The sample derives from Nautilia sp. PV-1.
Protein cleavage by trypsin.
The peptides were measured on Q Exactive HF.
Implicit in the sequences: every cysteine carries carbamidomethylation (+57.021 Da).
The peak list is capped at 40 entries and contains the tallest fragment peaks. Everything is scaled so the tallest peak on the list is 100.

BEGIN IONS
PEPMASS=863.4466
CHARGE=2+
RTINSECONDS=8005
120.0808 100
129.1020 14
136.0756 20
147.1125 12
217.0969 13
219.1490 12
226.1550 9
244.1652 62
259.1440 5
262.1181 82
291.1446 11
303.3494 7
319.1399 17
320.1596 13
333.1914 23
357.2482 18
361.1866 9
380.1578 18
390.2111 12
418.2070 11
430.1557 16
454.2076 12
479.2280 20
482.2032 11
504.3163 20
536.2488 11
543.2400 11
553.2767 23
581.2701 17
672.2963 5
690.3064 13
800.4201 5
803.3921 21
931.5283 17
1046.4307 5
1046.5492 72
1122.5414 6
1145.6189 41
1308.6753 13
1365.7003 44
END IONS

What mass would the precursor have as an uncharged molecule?
Taking the proton mass 1.00728 off the m/z and then multiplying by 2 gives 1724.879 Da.

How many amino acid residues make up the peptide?
16 amino acid residues.

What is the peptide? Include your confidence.
GGFVGYVDGQEIFLPK
Conf.: near certain, 99%

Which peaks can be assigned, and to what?
y1 147.11
y2 244.17
y3 357.25
y4 504.32
y8 931.53
y9 1046.55
y10 1145.62
y11 1308.68
y12 1365.70
b3 262.12
b4 361.19
b5 418.21
b6 581.27
y1-H2O 129.10
y2-H2O 226.16
a4 333.19
a5 390.21
a6 553.28
int. VGY 320.16
int. DGQE 430.16
Imm-F 120.08
Imm-Y 136.08

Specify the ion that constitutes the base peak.
The ion Imm-F gives the peak at m/z 120.0808; it corresponds to the immonium ion of phenylalanine.

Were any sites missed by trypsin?
No site was missed.